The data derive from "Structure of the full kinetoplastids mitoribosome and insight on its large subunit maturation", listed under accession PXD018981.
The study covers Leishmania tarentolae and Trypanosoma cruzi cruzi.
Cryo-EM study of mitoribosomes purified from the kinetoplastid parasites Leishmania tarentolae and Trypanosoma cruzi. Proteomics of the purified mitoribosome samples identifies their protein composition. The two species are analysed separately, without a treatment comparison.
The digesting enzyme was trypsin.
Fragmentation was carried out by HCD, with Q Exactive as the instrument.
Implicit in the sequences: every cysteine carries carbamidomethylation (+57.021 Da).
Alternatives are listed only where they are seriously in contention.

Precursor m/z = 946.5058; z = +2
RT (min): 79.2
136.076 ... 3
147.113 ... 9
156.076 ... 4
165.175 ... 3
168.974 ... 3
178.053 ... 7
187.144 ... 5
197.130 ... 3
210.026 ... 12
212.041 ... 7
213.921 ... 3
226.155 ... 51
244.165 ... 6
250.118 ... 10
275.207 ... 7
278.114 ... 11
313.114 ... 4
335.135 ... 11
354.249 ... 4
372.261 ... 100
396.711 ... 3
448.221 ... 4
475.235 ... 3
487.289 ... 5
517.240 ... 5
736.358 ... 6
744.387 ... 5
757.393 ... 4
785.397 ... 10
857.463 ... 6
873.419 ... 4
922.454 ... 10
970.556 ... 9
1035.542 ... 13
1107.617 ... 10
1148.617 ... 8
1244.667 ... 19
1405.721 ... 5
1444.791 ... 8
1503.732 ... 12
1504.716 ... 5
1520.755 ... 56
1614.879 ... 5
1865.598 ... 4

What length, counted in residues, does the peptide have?
16 residues.

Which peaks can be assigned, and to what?
y1+ +K (147.113); y2+ +K (275.207); y3+ +P (372.261); y4+ +D (487.289); y6+ +QE (744.387); y7+ +I (857.463); y8+ +I (970.556); y9+ +H (1107.617); y10+ +H (1244.667); y12+ +SL (1444.791); y14+ +GL (1614.879); b2+ +NY (278.114); b3+ +G (335.135); b4+ +L (448.221); b7+ +SLH (785.397); b8+ +H (922.454); b9+ +I (1035.542); b10+ +I (1148.617); b12+ +QE (1405.721); b13+ +D (1520.755); y3-H2O+ (354.249); b5-H2O+ (517.240); b13-NH3+ (1503.732); a2+ (250.118); int PK (226.155); imm(Y) (136.076)

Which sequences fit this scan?
NYGLSLHHIIQEDPKK 99%

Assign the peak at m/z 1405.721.
Ion: b12+. m/z: 1405.721. Corresponds to the first 12 residues (NYGLSLHHIIQE), charge 1+.

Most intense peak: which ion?
m/z 372.261 is y3+: the last 3 residues (PKK), charge 1+.

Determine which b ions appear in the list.
b2, b3, b4, b7, b8, b9, b10, b12 and b13.

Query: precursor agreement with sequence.
m/z calculated: 946.5049. Resulting error: +1.0 ppm.